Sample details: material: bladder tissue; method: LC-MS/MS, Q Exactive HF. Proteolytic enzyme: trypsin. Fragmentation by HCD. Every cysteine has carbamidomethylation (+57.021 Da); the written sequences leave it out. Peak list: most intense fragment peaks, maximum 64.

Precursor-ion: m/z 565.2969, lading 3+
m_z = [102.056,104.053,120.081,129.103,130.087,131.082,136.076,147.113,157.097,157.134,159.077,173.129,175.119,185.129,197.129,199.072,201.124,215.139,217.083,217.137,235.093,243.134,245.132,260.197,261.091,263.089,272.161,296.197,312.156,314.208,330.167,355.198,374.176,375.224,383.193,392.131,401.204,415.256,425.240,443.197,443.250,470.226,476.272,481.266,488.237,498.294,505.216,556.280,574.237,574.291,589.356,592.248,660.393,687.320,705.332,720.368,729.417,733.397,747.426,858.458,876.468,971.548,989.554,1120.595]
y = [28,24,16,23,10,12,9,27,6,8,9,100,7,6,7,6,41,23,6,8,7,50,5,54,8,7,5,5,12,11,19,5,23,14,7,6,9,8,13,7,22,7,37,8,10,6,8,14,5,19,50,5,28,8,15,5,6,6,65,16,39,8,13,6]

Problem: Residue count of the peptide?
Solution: Length: 15 residues.

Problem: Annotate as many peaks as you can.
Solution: y1 +K at 147.113, y2 +I at 260.197, y3 +D at 375.224, y4 +T at 476.272, y5 +L at 589.356, y6 +A at 660.393, y7 +S at 747.426, y8 +E at 876.468, y9 +L at 989.554, y10 +M at 1120.595, b2 +SL at 201.124, b3 +L at 314.208, b4 +E at 443.250, b5 +M at 574.291, b6 +M at 705.332, y1-H2O at 129.103, y1-NH3 at 130.087, y7-H2O at 729.417, y8-H2O at 858.458, y9-H2O at 971.548, b3-H2O at 296.197, b4-H2O at 425.240, b5-H2O at 556.280, b6-H2O at 687.320, a2 at 173.129, a4 at 415.256, SA-CO internal at 131.082, AL-CO internal at 157.134, SA internal at 159.077, AL internal at 185.129, LT-H2O internal at 197.129, ES-H2O internal at 199.072, LT internal at 215.139, ES internal at 217.083, ML-CO internal at 217.137, MM-CO internal at 235.093, LE internal at 243.134, ML internal at 245.132, EM internal at 261.091, MM internal at 263.089, SAL internal at 272.161, LES-H2O internal at 312.156, LES internal at 330.167, LEM internal at 374.176, EMM internal at 392.131, LESA internal at 401.204, LEMM internal at 505.216, immonium E at 102.056, immonium M at 104.053

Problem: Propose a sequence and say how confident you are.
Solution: SLLEMMLESALTDIK, probability 99%